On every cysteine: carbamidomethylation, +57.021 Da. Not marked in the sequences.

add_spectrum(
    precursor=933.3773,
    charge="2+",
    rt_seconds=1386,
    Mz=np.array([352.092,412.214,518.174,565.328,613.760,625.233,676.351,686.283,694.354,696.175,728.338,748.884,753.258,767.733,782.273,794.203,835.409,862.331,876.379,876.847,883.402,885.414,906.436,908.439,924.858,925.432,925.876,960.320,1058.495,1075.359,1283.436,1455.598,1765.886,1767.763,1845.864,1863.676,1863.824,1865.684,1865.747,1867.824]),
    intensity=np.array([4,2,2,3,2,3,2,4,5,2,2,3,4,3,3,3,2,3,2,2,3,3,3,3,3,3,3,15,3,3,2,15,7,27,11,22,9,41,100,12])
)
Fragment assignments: 625.233: y5 | 960.320: y8 +PGT(ph) | 1075.359: y9 +D | 694.354: b6 | 906.436: b8 +PD | 862.331: y8-H3PO4 | 1283.436: y11-H2O | 676.351: b6-H2O | 924.858: p-NH3 2+ | 1865.747: p
Possible peptides:
#1 HVQSLEPDPGT(ph)PGS(ph)ER - very likely
Modifications: phosphorylation on T11 and phosphorylation on S14
Chemical formula: C71H114N22O33P2
Calculated monoisotopic mass: 1864.7394 Da
Precursor error: +0.4 ppm
Share of listed intensity explained: 40%
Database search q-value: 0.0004
Measured neutral mass: 1864.740 Da

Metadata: The sample material stems from Homo sapiens. HEK293T cells expressing GFP-fused SRC kinase domain variants were compared with GFP-only control cells. Phosphopeptides were enriched and analysed by phosphoproteomics to study the effects of the variants. Sample details: strain: HEK293T; material: cell lysate; extract: TiO2 phosphopeptide enrichment. The proteins were cleaved with trypsin.